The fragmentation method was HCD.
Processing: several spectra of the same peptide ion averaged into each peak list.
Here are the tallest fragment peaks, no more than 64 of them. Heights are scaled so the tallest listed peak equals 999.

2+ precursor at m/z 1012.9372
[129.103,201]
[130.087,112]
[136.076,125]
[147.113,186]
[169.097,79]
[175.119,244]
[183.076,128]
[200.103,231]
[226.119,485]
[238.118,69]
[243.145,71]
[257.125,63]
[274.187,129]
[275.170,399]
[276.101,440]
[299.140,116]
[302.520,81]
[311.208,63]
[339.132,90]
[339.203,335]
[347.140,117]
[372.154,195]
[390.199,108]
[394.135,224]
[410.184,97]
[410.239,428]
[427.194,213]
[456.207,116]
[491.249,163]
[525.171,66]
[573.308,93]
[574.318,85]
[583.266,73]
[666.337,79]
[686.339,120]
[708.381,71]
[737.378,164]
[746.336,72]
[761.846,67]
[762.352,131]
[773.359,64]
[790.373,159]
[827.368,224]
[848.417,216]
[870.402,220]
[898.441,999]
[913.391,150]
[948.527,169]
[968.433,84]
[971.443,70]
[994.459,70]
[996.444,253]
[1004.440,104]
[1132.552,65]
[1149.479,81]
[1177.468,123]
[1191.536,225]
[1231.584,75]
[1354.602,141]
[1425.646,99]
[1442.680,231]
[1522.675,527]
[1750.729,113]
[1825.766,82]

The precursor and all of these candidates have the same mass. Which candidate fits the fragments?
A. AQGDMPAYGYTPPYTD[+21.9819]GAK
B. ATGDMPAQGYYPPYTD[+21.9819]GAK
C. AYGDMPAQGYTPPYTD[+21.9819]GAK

A, AQGDMPAYGYTPPYTD[+21.9819]GAK. Matching the b and y ions to the spectrum gives 17 for A, 5 for B and 7 for C.

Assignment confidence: 99%
Assigned peaks: y14 = 1522.675 | y3 = 275.170 | b2 = 200.103 | y11 = 1191.536 | y15^2 = 827.368 | y8 = 870.402 | y1-H2O = 129.103 | b4 = 372.154 | y1 = 147.113 | y17^2 = 913.391 | y12 = 1354.602 | b2-NH3 = 183.076 | immonium Y = 136.076 | b16 = 1750.729 | y1-NH3 = 130.087 | p-NH3^2 = 1004.440 | y13 = 1425.646 | y18-H2O^2 = 968.433 | y17 = 1825.766 | y9 = 971.443 | y14^2 = 761.846 | y7 = 773.359 | b3 = 257.125